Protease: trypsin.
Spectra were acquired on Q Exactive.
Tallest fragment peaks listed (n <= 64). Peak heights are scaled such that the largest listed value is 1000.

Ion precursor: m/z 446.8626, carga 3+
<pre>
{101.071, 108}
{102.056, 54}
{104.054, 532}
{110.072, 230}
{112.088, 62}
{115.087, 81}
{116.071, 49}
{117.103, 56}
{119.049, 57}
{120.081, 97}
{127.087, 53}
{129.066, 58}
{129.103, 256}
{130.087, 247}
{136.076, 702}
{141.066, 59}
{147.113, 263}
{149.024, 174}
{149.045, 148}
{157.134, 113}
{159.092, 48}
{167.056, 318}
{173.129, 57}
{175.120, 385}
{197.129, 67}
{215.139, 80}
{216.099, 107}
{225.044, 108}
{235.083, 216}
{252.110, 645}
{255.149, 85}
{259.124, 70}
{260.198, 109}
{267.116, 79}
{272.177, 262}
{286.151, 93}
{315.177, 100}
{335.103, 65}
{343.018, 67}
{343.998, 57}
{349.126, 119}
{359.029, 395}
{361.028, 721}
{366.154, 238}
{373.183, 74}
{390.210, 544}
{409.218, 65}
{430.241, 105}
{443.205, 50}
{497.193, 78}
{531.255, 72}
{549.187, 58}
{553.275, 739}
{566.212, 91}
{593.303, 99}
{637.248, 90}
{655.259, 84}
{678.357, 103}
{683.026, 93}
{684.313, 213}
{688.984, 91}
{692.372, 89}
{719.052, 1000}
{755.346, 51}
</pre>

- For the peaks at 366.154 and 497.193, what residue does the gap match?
  The two peaks differ by 131.039; this matches methionine (M), residue mass 131.040.

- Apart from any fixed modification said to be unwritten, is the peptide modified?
  No modification to report.

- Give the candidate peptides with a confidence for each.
  NHNMSAMYSQR (99%)

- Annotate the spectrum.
  - 175.120: y_1+
- 390.210: y_3+
- 553.275: y_4+
- 684.313: y_5+
- 755.346: y_6+
- 252.110: b_2+
- 366.154: b_3+
- 497.193: b_4+
- 655.259: b_6+
- 286.151: y_2-NH3+
- 373.183: y_3-NH3+
- 235.083: b_2-NH3+
- 349.126: b_3-NH3+
- 566.212: b_5-H2O+
- 637.248: b_6-H2O+
- 216.099: int. SQ
- 101.071: imm. Q
- 104.054: imm. M
- 110.072: imm. H
- 112.088: imm. R-NH3
- 136.076: imm. Y

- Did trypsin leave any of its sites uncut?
  Missed cleavages: none.

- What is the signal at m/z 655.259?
  m/z 655.259 is assigned as b_6+, that is, the first 6 residues (NHNMSA), charge 1+.